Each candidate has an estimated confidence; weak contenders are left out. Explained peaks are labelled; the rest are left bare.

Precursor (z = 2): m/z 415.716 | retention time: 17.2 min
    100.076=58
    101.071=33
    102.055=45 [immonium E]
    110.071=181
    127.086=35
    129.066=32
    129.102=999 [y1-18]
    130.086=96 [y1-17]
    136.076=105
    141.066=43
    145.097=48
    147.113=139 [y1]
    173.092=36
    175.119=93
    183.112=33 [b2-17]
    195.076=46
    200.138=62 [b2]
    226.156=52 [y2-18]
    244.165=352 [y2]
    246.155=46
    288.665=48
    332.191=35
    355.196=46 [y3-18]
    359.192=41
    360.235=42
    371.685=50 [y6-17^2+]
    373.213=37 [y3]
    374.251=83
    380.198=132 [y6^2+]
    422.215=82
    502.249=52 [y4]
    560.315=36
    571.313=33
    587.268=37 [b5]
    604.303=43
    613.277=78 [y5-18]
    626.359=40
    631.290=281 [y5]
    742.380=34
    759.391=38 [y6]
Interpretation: AKEEEPK
Match probability: 99%
Other contenders: n/a
Elemental formula: C35H59N9O14 | Calculated monoisotopic mass: 829.4181 Da | Backbone bonds with an ion: 6 of 6 | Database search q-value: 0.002 | From protein: MICOS complex subunit Mic27 (Apool, Q78IK4) | Position in protein: 26-32 | Precursor neutral mass: 829.417 Da | Order not fixed by the main ion series: none

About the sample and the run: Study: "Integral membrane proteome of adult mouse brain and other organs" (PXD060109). Species: Mus musculus. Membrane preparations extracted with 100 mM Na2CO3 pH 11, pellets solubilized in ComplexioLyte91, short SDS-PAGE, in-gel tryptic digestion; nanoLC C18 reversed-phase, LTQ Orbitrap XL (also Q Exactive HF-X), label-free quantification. Conditions of this sample: genotype: wild type; material: kidney; extract: integral membrane fraction (carbonate-extracted); time: adult. The digest was prepared with trypsin.